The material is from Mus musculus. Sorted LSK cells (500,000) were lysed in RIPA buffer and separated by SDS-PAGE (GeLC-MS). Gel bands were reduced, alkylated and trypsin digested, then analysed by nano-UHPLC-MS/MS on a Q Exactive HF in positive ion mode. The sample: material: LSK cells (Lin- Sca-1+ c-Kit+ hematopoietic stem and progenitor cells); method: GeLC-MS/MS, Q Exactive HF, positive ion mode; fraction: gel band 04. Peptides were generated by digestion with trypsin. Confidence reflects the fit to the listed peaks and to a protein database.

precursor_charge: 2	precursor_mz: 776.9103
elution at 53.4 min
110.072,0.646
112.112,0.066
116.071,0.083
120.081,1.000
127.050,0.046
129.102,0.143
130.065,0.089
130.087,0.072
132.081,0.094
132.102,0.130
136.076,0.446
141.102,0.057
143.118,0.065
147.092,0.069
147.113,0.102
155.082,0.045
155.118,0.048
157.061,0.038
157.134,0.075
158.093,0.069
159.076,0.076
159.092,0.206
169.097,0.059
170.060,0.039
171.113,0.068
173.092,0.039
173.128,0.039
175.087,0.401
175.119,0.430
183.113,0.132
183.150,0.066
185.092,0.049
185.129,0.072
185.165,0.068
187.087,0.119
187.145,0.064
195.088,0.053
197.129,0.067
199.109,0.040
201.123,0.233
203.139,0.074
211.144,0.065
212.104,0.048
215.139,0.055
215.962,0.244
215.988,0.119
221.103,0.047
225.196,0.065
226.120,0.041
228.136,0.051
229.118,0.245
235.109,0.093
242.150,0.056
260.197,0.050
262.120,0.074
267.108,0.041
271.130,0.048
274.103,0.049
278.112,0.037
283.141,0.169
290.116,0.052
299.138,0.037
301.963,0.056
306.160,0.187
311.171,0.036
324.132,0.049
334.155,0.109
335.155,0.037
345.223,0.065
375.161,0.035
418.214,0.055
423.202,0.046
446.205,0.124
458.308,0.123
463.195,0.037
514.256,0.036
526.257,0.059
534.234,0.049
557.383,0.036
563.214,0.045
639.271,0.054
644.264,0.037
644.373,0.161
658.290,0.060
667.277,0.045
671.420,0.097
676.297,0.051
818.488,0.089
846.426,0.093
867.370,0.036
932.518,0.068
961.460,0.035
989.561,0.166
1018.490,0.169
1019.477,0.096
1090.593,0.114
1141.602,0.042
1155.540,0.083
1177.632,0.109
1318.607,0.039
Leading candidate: LDFSTGNFNVLAVR, probability 99%
Modifications: none; Matched intensity: 27%; Cleavages seen: 10 of 13; Protein's organism: Mus musculus; Neutral mass: 1551.806 Da
Annotated peaks:
immonium F 120.081
y1 175.119
b2 229.118
a2 201.123
y9 989.561
y4 458.308
y10 1090.593
y11 1177.632
y6 671.420
y7 818.488
y1-NH3 158.093
y3 345.223
y5 557.383